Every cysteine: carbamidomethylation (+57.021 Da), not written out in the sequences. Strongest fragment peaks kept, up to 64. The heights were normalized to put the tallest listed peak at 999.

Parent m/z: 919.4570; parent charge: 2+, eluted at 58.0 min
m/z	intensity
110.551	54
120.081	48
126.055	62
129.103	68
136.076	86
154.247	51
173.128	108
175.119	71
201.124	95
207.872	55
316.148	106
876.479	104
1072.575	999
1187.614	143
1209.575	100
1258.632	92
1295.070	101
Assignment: TVDYTADPVNGFNAVVR
Conf.: highly likely, 90%
Could also be: none in contention
Modifications: none | Calculated mass: 1836.9006 Da | Precursor error: -0.6 ppm | Matched intensity: 79% | Bonds covered: 7 of 16 | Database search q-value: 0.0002 | Measured neutral mass: 1836.899 Da
Assignments: 120.08 = imm F | 136.08 = imm Y | 173.13 = a2 | 175.12 = y1 | 201.12 = b2 | 316.15 = b3 | 876.48 = y8 | 1072.58 = y10 | 1187.61 = y11 | 1258.63 = y12

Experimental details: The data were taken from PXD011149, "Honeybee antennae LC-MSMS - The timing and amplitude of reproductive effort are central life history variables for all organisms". Source species: Apis mellifera. Digestion was done with trypsin. Recorded on Q Exactive.